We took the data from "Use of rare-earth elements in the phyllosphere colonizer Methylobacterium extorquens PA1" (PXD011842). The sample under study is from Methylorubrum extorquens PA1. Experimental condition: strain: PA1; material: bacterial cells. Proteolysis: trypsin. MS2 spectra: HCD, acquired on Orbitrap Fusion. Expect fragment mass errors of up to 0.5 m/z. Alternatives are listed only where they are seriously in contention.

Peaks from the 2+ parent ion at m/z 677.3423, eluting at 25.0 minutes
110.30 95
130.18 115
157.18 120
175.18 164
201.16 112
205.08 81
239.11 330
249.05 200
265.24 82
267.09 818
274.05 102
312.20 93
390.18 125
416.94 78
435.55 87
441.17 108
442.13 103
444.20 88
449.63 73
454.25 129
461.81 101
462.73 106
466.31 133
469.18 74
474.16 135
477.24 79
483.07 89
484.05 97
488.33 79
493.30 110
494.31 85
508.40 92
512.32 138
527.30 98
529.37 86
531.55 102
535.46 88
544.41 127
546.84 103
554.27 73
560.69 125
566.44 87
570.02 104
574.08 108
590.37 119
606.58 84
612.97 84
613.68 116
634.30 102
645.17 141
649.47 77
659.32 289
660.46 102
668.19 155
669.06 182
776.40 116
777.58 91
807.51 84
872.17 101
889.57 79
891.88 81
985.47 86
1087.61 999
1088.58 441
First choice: HEPTLVTADASGR
Certainty: 90%
Theoretical neutral mass: 1352.6684 Da; Precursor error: +1.2 ppm; Backbone bonds with an ion: 5 of 12; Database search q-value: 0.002; Stretches of unproven order: H1-E2, P3-T4, V6-D9, A10-G12
Explained peaks:
110.30 95 unknown
130.18 115 unknown
157.18 120 y1-H2O
175.18 164 y1
201.16 112 unknown
205.08 81 unknown
239.11 330 a2
249.05 200 b2-H2O
265.24 82 unknown
267.09 818 b2
274.05 102 unknown
312.20 93 unknown
390.18 125 y4
416.94 78 unknown
435.55 87 unknown
441.17 108 unknown
442.13 103 unknown
444.20 88 unknown
449.63 73 unknown
454.25 129 unknown
461.81 101 unknown
462.73 106 unknown
466.31 133 unknown
469.18 74 unknown
474.16 135 unknown
477.24 79 unknown
483.07 89 unknown
484.05 97 unknown
488.33 79 y5-NH3
493.30 110 unknown
494.31 85 unknown
508.40 92 unknown
512.32 138 unknown
527.30 98 unknown
529.37 86 unknown
531.55 102 unknown
535.46 88 unknown
544.41 127 y11++
546.84 103 unknown
554.27 73 unknown
560.69 125 unknown
566.44 87 unknown
570.02 104 unknown
574.08 108 unknown
590.37 119 unknown
606.58 84 unknown
612.97 84 unknown
613.68 116 unknown
634.30 102 unknown
645.17 141 unknown
649.47 77 a6
659.32 289 b6-H2O or y7-H2O
660.46 102 unknown
668.19 155 unknown
669.06 182 unknown
776.40 116 y8
777.58 91 unknown
807.51 84 unknown
872.17 101 unknown
889.57 79 y9
891.88 81 unknown
985.47 86 unknown
1087.61 999 y11
1088.58 441 y11 13C